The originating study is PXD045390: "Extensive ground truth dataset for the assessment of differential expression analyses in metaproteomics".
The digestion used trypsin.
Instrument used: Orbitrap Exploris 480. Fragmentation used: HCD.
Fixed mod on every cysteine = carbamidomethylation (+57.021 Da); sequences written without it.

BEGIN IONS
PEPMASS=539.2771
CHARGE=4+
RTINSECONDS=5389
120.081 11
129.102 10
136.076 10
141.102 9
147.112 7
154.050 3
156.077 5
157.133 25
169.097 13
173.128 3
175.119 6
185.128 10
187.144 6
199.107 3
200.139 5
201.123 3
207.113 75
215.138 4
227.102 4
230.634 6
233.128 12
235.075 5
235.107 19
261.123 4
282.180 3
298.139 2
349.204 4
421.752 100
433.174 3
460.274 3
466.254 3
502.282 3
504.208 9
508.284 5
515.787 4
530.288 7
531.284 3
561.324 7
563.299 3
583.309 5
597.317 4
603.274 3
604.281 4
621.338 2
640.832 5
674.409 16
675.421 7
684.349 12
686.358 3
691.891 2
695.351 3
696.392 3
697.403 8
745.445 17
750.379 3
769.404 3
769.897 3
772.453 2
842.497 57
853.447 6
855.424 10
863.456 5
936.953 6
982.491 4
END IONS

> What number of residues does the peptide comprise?
19 amino acid residues.

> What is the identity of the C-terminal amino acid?
Arginine [R].

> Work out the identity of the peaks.
175.12 [y1]; 230.63 [y3++]; 466.25 [y7++]; 515.79 [y8++]; 597.32 [y9++]; 640.83 [y10++]; 684.35 [y11++]; 769.40 [y13++]; 855.42 [y15++]; 936.95 [y16++]; 185.13 [b2]; 282.18 [b3]; 157.13 [a2]; 136.08 [imm Y]

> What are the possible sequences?
AIPYGDAVSSYVDKLDERR (very strong, 99%)
Another precursor seems to contribute: SFPALTEALK, 2+, precursor 538.80. Ions: 147.11 [y1]; 235.11 [b2]; 460.27 [y4]; 561.32 [y5]; 674.41 [y6]; 745.45 [y7]; 842.50 [y8]